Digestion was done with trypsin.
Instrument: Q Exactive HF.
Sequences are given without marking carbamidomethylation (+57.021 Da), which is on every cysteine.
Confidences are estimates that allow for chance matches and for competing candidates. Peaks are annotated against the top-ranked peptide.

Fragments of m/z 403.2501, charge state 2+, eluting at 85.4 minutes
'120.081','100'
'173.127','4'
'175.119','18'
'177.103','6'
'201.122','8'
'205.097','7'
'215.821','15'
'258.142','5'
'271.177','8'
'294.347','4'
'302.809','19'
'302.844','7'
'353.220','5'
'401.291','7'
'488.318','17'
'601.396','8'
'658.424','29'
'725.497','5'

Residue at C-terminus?
The residue is arginine (R).

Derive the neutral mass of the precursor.
Neutral mass = 2 × (m/z − 1.00728) = 804.486 Da.

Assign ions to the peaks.
- 120.08: immonium F
- 173.13: internal-LS-CO
- 175.12: y1
- 177.10: a2
- 201.12: internal-LS
- 205.10: b2
- 258.14: internal-GLS
- 271.18: y2-NH3
- 401.29: y3
- 488.32: y4
- 601.40: y5
- 658.42: y6

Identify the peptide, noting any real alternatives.
FGLSLIR [99%]

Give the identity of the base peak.
Ion immonium F is the peak at m/z 120.081: the immonium ion of phenylalanine.

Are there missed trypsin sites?
Missed sites: 0.

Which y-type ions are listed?
y1, y3, y4, y5 and y6.